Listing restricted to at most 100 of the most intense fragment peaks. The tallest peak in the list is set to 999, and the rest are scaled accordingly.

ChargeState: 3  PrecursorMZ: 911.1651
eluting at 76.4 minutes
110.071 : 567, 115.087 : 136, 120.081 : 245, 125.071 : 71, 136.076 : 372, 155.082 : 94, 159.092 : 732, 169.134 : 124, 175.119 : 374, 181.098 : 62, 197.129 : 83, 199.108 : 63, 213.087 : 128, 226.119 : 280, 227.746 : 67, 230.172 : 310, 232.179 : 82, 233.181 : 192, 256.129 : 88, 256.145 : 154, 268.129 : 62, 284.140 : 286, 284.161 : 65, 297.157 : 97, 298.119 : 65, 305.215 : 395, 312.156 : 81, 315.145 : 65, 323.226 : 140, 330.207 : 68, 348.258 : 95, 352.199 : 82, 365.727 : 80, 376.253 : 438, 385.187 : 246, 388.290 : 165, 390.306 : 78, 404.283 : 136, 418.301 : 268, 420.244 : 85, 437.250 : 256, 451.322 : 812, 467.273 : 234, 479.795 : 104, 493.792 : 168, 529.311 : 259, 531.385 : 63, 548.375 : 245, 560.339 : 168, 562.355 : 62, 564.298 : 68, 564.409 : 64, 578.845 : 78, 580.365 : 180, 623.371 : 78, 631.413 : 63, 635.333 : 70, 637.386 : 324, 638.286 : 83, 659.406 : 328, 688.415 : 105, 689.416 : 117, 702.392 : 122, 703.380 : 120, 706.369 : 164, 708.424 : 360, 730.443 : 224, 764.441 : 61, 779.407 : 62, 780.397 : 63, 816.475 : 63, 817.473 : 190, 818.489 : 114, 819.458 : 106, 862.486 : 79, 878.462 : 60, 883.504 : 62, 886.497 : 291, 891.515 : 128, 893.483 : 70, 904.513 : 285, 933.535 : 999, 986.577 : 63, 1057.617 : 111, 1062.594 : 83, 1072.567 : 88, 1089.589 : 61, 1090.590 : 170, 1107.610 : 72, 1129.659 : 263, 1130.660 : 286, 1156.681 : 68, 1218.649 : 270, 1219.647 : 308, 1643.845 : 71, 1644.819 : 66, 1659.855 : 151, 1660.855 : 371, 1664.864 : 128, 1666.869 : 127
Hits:
* [TMTpro]-APSVASSWQPWTPVPQAGEK[TMTpro]: 0.99
PTMs: a TMTpro tag on the N-terminus and a TMTpro tag on K20 | Elemental formula: C113[13C]14H193N27[15N]4O35 | Monoisotopic mass: 2730.4626 Da | Precursor mass error: +4.0 ppm | Explained intensity: 46% | Backbone bonds with an ion: 14 of 19 | Protein: Pleckstrin homology domain-containing family A member 2 (PLEKHA2, Q9HB19) | Residues: 347-366 | Organism: Homo sapiens | Measured neutral mass: 2730.473 Da | Order taken from the database: P2-S3, P10-T12, P13-V14, P15-Q16
Fragment annotation:
ion	m/z
y1	451.322
y2	580.365
y3	637.386
y4	708.424
y6	933.535
y6(2+)	467.273
y8	1129.659
b1	376.253
b3	560.339
b4	659.406
b5	730.443
b6	817.473
b7	904.513
b8	1090.590
b9	1218.649
y2-H2O	562.355
y5-NH3	819.458
b7-H2O	886.497
a1	348.258
a4	631.413
a8	1062.594
int PSV	284.161
int PQA	297.157
int PWT	385.187
immonium W	159.092
tag ion	305.215
y8 isotope	1130.660
b9 isotope	1219.647

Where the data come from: The analysed material came from Homo sapiens. Recorded for this sample: material: cells. Proteins were proteolysed with trypsin. Fragmentation method: HCD.